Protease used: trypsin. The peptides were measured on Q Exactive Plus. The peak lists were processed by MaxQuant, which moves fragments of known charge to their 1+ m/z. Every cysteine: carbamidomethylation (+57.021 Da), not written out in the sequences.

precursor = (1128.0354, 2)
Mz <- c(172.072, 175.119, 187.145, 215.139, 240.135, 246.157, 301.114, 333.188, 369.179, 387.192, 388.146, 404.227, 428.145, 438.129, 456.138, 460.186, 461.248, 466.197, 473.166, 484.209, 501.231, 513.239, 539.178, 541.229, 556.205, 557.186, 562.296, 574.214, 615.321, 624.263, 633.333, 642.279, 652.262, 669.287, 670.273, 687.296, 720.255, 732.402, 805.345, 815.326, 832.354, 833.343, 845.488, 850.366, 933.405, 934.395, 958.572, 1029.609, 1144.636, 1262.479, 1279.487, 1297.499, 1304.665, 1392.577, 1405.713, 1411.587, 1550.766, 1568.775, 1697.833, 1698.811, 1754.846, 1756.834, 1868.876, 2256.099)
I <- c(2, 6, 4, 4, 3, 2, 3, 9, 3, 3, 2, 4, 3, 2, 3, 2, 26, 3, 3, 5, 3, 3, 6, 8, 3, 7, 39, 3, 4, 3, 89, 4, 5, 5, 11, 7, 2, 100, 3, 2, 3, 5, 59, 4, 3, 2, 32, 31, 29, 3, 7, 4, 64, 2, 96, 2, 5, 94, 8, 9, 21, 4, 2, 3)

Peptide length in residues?
22 amino acid residues.

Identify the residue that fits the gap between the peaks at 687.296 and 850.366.
The interval measures 163.070 and matches tyrosine (Y), residue mass 163.063.

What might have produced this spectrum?
LTGDNGEYTCDALIVATGASAR (confidence 0.99)

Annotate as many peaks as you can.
{"y8+": 732.402, "y14+": 1405.713, "y15+": 1568.775, "y7+": 633.333, "y13+": 1304.665, "y9+": 845.488, "y6+": 562.296, "y10+": 958.572, "y11+": 1029.609, "y12+": 1144.636, "y5+": 461.248, "y17+": 1754.846, "b7-NH3+": 670.273, "y3+": 333.188, "b6-NH3+": 541.229, "y16+": 1697.833, "b12-H2O+": 1279.487, "b7+": 687.296, "y1+": 175.119, "y15-H2O+": 1550.766, "b7-H2O+": 669.287, "b5-NH3+": 484.209, "b2+": 215.139, "b8+": 850.366, "y4+": 404.227, "b12+": 1297.499, "a2+": 187.145, "y7-H2O+": 615.321, "b5+": 501.231, "b9-H2O+": 933.405, "int. NGE": 301.114, "b8-H2O+": 832.354, "b4+": 387.192, "b4-H2O+": 369.179, "y2+": 246.157, "int. NG": 172.072, "b13-H2O+": 1392.577, "y18+": 1868.876, "int. TGDN": 388.146, "int. CDAL": 460.186}

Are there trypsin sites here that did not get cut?
Zero.